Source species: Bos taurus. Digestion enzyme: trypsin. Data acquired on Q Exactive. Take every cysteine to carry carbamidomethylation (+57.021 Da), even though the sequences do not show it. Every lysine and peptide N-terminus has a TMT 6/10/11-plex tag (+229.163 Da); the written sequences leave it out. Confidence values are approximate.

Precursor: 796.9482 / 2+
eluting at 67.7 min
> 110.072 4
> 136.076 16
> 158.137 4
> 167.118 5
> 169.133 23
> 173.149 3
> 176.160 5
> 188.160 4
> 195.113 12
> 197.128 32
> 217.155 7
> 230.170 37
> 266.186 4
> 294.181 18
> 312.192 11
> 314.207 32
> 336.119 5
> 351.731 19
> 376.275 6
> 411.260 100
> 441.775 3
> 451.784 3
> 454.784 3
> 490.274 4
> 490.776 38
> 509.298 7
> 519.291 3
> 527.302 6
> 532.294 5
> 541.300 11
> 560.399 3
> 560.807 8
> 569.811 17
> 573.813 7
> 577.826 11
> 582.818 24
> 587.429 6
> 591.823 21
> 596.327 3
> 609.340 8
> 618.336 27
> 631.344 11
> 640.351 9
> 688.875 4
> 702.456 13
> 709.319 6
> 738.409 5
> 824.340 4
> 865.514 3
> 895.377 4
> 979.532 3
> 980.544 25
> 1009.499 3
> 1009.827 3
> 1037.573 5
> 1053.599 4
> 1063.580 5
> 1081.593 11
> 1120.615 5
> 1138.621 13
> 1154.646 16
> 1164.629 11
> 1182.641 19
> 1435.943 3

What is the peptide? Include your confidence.
KDYDTTPPVV - confident, 99%

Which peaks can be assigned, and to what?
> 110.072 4 [?]
> 136.076 16 [imm(Y)]
> 158.137 4 [?]
> 167.118 5 [internal-PP-28]
> 169.133 23 [internal-PV-28]
> 173.149 3 [?]
> 176.160 5 [?]
> 188.160 4 [?]
> 195.113 12 [internal-PP]
> 197.128 32 [internal-PV]
> 217.155 7 [y2]
> 230.170 37 [tag ion]
> 266.186 4 [?]
> 294.181 18 [internal-PPV]
> 312.192 11 [?]
> 314.207 32 [y3]
> 336.119 5 [?]
> 351.731 19 [?]
> 376.275 6 [?]
> 411.260 100 [y4]
> 441.775 3 [?]
> 451.784 3 [?]
> 454.784 3 [?]
> 490.274 4 [?]
> 490.776 38 [?]
> 509.298 7 [?]
> 519.291 3 [?]
> 527.302 6 [?]
> 532.294 5 [b5-18^2]
> 541.300 11 [b5^2]
> 560.399 3 [?]
> 560.807 8 [?]
> 569.811 17 [?]
> 573.813 7 [?]
> 577.826 11 [?]
> 582.818 24 [b6-18^2]
> 587.429 6 [b1]
> 591.823 21 [b6^2]
> 596.327 3 [?]
> 609.340 8 [?]
> 618.336 27 [?]
> 631.344 11 [b7-18^2]
> 640.351 9 [b7^2]
> 688.875 4 [b8^2]
> 702.456 13 [b2]
> 709.319 6 [?]
> 738.409 5 [b9^2]
> 824.340 4 [?]
> 865.514 3 [b3]
> 895.377 4 [?]
> 979.532 3 [?]
> 980.544 25 [b4]
> 1009.499 3 [?]
> 1009.827 3 [?]
> 1037.573 5 [?]
> 1053.599 4 [a5]
> 1063.580 5 [b5-18]
> 1081.593 11 [b5]
> 1120.615 5 [?]
> 1138.621 13 [?]
> 1154.646 16 [a6]
> 1164.629 11 [b6-18]
> 1182.641 19 [b6]
> 1435.943 3 [?]